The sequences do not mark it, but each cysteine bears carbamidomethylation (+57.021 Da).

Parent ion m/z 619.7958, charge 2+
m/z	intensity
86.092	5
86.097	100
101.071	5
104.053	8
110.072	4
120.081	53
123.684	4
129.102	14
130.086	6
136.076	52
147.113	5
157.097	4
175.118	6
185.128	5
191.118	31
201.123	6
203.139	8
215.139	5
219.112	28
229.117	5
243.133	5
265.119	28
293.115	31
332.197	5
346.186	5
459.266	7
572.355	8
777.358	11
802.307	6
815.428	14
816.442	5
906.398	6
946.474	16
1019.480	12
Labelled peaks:
ion	m/z
y1	175.118
y3	346.186
y4	459.266
y5	572.355
y7	815.428
y8	946.474
b2	293.115
a2	265.119
internal-EL-CO	215.139
internal-EL	243.133
Imm-L/I	86.097
Imm-M	104.053
Imm-Y	136.076
Best candidate: YEMNELLNGR (0.99)
Modifications: none; Theoretical neutral mass: 1237.5761 Da; Backbone bonds with an ion: 6 of 9; Protein: Chlorophyll a-b binding protein, chloroplastic (THAPSDRAFT_bd1160, B8LE60); Residues: 99-108; Precursor neutral mass: 1237.577 Da

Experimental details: Protein digestion was performed with trypsin. Mass spectrometer: Q Exactive.